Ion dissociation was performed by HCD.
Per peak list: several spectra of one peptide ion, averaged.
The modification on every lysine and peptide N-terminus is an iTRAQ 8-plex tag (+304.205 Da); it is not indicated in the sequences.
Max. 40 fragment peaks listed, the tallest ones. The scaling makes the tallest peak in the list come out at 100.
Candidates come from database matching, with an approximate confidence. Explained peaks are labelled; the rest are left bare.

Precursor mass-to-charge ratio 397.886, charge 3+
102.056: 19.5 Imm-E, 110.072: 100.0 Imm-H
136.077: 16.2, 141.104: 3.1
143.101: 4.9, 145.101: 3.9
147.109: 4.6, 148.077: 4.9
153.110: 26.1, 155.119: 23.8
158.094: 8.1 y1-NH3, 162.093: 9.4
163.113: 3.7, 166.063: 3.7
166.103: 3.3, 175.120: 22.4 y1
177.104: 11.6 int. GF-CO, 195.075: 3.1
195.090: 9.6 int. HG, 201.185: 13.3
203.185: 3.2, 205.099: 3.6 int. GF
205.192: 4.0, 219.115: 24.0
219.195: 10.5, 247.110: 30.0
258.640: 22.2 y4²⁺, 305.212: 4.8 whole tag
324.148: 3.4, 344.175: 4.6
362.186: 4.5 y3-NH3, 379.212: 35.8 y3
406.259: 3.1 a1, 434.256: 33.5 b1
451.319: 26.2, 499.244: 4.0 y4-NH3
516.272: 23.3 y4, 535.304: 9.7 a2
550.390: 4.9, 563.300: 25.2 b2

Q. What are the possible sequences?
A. EEIHGFR
P(correct): 99%

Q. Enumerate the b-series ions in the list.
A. b1 and b2.

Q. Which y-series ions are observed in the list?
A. y1, y3 and y4.

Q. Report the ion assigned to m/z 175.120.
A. The peak at m/z 175.120 belongs to y1, i.e. the last residue (R), charge 1+.